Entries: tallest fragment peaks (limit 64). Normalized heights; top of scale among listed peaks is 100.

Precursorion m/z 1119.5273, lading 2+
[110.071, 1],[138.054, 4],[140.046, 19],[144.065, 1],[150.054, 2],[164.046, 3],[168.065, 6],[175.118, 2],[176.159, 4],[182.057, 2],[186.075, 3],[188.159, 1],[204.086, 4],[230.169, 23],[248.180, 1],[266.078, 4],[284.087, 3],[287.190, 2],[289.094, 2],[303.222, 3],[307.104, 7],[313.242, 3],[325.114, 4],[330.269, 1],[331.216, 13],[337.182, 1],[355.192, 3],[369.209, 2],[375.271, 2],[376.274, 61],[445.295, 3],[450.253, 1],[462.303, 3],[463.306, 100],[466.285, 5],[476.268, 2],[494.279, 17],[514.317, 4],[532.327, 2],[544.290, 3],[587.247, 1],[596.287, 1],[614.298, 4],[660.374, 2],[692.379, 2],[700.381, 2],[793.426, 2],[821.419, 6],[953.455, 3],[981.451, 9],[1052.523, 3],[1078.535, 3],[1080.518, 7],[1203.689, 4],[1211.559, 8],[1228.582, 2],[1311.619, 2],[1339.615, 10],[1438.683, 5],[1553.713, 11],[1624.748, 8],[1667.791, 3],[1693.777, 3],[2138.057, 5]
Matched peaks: y1 +K[TMT6plex] (376.274) | y2 +S (463.306) | y3 +C[Trioxidation] (614.298) | b1 +[TMT6plex]-T (331.216) | b2 +Y (494.279) | b4 +PT (692.379) | b5 +E (821.419) | b6 +C[Carbamidomethyl] (981.451) | b7 +V (1080.518) | b8 +M (1211.559) | b9 +Q (1339.615) | b10 +V (1438.683) | b11 +D (1553.713) | b12 +A (1624.748) | y2-H2O (445.295) | y3-H2O (596.287) | b2-H2O (476.268) | a1 (303.222) | a2 (466.285) | a5 (793.426) | a6 (953.455) | a7 (1052.523) | a9 (1311.619) | int. PTEC[Carbamidomethyl]V (587.247) | tag ion (230.169)
Peptide call: [TMT6plex]-TYPTEC[Carbamidomethyl]VMQVDAC[Trioxidation]SK[TMT6plex]
Match confidence: probable, 90%
Alternative assignments: nothing close
PTMs: a TMT 6/10/11-plex tag on the N-terminus, carbamidomethylation on C6, trioxidation on C13 and a TMT 6/10/11-plex tag on K15
Molecular formula: C87[13C]8H154N20[15N]2O33S3
Theoretical neutral mass: 2237.0420 Da
Matched intensity: 71%
Bonds covered: 13 of 14
From protein: Kazal-like domain-containing protein (NEMVEDRAFT_v1g9249, A7TB37)
Residues: 25-39
Measured neutral mass: 2237.040 Da
Residues whose order the peaks leave open: P3-T4

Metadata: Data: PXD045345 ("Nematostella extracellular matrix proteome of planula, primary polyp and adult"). The sample material stems from Nematostella vectensis. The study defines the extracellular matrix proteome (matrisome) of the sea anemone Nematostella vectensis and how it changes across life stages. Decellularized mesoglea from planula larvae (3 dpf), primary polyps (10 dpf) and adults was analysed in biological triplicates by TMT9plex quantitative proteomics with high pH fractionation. Sample conditions: material: decellularized mesoglea (extracellular matrix). The peptides come from proteins digested with trypsin. The instrument used was Q Exactive.